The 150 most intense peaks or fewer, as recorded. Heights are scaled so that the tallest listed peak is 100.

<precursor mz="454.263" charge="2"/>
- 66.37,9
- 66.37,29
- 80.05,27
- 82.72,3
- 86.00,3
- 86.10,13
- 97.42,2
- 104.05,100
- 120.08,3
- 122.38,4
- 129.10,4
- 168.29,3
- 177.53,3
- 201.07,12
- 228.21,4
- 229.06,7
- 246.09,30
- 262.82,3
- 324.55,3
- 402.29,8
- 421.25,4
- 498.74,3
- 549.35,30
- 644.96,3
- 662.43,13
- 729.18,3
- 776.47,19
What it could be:
- MNLFVRK [confident, 99%]
Calculated monoisotopic mass: 906.5109 Da; Intensity explained: 66%; Backbone bonds with an ion: 4 of 6; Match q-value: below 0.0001; Protein: RNA-binding protein (NVIE_028470, A0A060HUK8); Taxon: Nitrososphaera viennensis; Precursor neutral mass: 906.511 Da; Stretches of unproven order: V5-K7
Fragment assignments: 86.10 immonium L/I | 104.05 immonium M | 120.08 immonium F | 129.10 y(1)-H2O | 229.06 b(2)-NH3 | 246.09 b(2) | 402.29 y(3) | 549.35 y(4) | 662.43 y(5) | 776.47 y(6)

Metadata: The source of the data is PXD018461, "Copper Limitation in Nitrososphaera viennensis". The analysed material came from Nitrososphaera viennensis EN76. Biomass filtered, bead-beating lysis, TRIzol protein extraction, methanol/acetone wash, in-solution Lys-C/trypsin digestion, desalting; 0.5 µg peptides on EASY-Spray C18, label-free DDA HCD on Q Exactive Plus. Sample conditions: strain: EN76; material: cells; treatment: copper limitation (TETA chelator); time: 13 days; extract: TRIzol protein extract. The digestion used trypsin. The measurements were made on Q Exactive Plus. Peaks come from MaxQuant's processed lists, in which most multiply charged fragments are given as 1+.